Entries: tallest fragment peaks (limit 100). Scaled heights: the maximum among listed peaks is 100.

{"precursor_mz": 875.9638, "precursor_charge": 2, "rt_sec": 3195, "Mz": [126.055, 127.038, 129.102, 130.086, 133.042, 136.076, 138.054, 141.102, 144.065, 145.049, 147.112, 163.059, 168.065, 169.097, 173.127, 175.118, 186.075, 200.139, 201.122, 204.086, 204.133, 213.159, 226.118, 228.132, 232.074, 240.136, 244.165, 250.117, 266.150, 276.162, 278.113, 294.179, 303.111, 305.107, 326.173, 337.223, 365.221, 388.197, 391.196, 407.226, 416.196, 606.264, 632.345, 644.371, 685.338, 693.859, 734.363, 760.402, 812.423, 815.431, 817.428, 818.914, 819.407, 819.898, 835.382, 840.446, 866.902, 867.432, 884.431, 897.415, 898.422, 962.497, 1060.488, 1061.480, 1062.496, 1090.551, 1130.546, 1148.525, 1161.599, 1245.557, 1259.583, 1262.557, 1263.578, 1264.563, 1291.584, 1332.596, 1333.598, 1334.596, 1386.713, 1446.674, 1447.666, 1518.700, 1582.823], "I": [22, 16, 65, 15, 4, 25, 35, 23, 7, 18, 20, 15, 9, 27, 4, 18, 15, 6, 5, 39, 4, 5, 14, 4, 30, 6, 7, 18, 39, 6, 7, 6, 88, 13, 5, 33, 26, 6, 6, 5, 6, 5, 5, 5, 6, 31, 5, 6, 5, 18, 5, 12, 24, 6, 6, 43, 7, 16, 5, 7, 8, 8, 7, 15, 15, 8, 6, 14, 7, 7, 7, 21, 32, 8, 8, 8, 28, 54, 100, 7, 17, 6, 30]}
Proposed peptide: APPVPQAQFGNPATVTR
Confidence: almost certain
Modified residues: none | Explained intensity: 32% | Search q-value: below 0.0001 | Measured neutral mass: 1749.913 Da | Order taken from the database: P5-Q6, G10-N11, P12-V15
Matched peaks:
141.102	a2
169.097	b2
175.118	y1
266.150	b3
276.162	y2
294.179	internal PPV
337.223	a4
365.221	b4
644.371	y6
685.338	y13-NH3++
693.859	y13++
815.431	y8
840.446	y16++
962.497	y9
1090.551	y10
1161.599	y11
1386.713	y13
1582.823	y15
Likely interfering peptide: C(cam)AAIANSYYTC(cam)AINR, charge 2, m/z 874.40; its peaks: b2 232.074, b3 303.111, b4 416.196, y6 734.363, y8 1060.488, y11 1332.596

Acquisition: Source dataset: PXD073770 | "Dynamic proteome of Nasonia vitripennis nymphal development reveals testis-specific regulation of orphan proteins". The analysed material came from Nasonia vitripennis. The enzyme used for digestion was trypsin. Instrument = Q Exactive HF.